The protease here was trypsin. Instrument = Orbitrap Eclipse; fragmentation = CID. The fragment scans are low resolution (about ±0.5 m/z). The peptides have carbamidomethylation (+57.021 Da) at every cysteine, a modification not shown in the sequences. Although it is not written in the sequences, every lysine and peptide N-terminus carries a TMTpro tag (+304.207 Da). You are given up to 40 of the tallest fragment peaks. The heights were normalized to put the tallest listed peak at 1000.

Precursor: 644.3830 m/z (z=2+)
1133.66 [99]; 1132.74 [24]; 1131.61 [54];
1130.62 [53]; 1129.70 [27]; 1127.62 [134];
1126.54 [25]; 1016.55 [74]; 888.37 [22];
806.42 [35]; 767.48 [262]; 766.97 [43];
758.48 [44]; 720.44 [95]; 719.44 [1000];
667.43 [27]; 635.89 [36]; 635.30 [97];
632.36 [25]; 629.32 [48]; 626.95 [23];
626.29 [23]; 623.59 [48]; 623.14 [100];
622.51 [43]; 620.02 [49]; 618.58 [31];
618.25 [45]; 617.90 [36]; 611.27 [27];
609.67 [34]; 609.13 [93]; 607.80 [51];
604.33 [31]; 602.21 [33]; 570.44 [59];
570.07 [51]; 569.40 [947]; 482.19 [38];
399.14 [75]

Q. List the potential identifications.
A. SVLDSPIPR, secure, 98%

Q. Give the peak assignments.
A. y4 482.19, y5 569.40, b3 604.33, prec-H2O++ 635.30, y6-NH3 667.43, b4 719.44, b4 isotope 720.44, b5 806.42, b7 1016.55